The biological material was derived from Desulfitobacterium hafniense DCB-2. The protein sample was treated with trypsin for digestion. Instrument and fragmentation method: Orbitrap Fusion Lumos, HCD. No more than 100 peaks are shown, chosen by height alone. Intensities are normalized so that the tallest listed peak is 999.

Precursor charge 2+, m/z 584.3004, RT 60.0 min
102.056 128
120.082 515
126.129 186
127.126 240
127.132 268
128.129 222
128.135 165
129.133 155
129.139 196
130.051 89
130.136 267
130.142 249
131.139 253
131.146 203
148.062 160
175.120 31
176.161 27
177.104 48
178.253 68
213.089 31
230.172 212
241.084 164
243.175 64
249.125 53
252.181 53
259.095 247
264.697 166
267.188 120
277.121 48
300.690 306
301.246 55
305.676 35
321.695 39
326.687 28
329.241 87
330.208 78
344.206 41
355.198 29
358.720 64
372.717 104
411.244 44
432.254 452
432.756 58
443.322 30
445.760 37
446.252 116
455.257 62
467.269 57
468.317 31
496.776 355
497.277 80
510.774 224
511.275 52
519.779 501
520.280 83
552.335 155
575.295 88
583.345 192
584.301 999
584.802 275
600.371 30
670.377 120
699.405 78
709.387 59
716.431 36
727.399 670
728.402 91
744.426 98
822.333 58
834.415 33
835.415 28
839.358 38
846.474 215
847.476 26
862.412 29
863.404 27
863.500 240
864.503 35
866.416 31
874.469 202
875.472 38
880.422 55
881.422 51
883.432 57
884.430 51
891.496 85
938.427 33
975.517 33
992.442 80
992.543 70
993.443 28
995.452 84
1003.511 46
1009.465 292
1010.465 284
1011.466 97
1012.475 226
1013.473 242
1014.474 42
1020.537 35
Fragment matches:
584.301: parent²⁺
727.399: b5-NH3
120.082: imm F
584.802: parent²⁺ 13C
127.132: tag reporter
130.136: tag reporter
131.139: tag reporter
130.142: tag reporter
259.095: y2-H2O
863.500: a6
127.126: tag reporter
510.774: b7²⁺
128.129: tag reporter
230.172: tag ion
131.146: tag reporter
874.469: b6-NH3
129.139: tag reporter
126.129: tag reporter
128.135: tag reporter
148.062: y1
129.133: tag reporter
102.056: imm E
670.377: b4-NH3
446.252: b6²⁺
372.717: b5²⁺
744.426: b5
728.402: b5-NH3 13C
130.051: y1-H2O
575.295: parent-H2O²⁺
329.241: b1
891.496: b6
992.543: a7
822.333: y7-NH3
301.246: a1
511.275: b7²⁺ 13C
1003.511: b7-NH3
344.206: b4²⁺
839.358: y7
875.472: b6-NH3 13C
716.431: a5
1020.537: b7
864.503: a6 13C
468.317: b2-NH3
600.371: b3
Proposed peptide: (+229.16)-VRDSGFEE (confidence 99%)
Modifications: a TMT 6/10/11-plex tag on the N-terminus
Molecular formula: C47[13C]4H79N12[15N]O18
Calculated monoisotopic mass: 1166.5771 Da
Precursor error: +7.9 ppm
Share of listed intensity explained: 57%
Precursor neutral mass: 1166.586 Da
Order taken from the database: R2-D3